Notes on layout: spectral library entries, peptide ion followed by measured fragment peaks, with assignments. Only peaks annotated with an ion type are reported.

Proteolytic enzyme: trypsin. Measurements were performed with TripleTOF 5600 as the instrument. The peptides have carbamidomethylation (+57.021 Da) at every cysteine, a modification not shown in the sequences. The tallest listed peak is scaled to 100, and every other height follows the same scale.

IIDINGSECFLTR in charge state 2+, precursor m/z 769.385
199.180 21 a2
201.124 6 int. ID-CO
227.176 23 b2
229.121 14 int. ID
342.203 46 b3
389.254 10 y3
427.292 8 a4
455.295 12 b4
569.336 8 b5
696.349 25 y5
760.883 5 parent-NH3++
825.380 14 y6
912.428 35 y7
969.455 68 y8
1083.498 89 y9
1196.571 29 y10
1294.564 12 y11-NH3
1311.608 100 y11
1363.650 4 b12
1424.695 6 y12
Estimated probability: 99%

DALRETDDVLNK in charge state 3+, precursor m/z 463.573
112.088 37 imm. R-NH3
129.102 66 y1-H2O
130.087 26 y1-NH3
147.112 37 y1
159.074 81 a2
187.069 33 b2
231.061 18 int. DD
244.128 37 y2-NH3
261.154 97 y2
282.139 18 b3-H2O
374.240 65 y3
456.258 30 b4
473.316 37 y4
545.281 40 y9++
571.302 18 y5-NH3
588.338 48 y5
686.348 20 b6
703.368 26 y6
898.389 22 b8-H2O
916.393 74 b8
1202.635 100 y10
Estimated probability: 98%

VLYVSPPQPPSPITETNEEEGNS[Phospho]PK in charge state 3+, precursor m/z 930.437
136.073 7 imm. Y
213.157 7 b2
226.116 3 int. PQ
244.165 11 y2
376.222 15 b3
410.198 9 int. SPPQ
475.289 15 b4
544.307 11 b5-H2O
562.323 30 b5
582.220 9 y5
604.308 11 int. PPQPPS
659.368 9 b6
711.281 6 y6
742.344 5 y7-H3PO4
812.834 5 y14++
822.285 8 y7-H2O
866.470 8 b8-H2O
884.482 100 b8
944.907 6 y17-NH3++
969.353 16 y8
1083.394 20 y9
1105.490 9 y20-H2O++
1114.496 37 y20++
1158.007 7 y21++
1165.625 13 b11
1166.416 4 y10-H2O
1184.436 11 y10
1313.478 5 y11
1414.521 5 y12
1476.793 3 b14
1526.661 5 y14-H3PO4
1607.645 3 y14-NH3
1790.723 1 y16-H2O
1807.836 11 y17-H3PO4
1808.752 3 y16
1905.801 87 y17
Estimated probability: 99%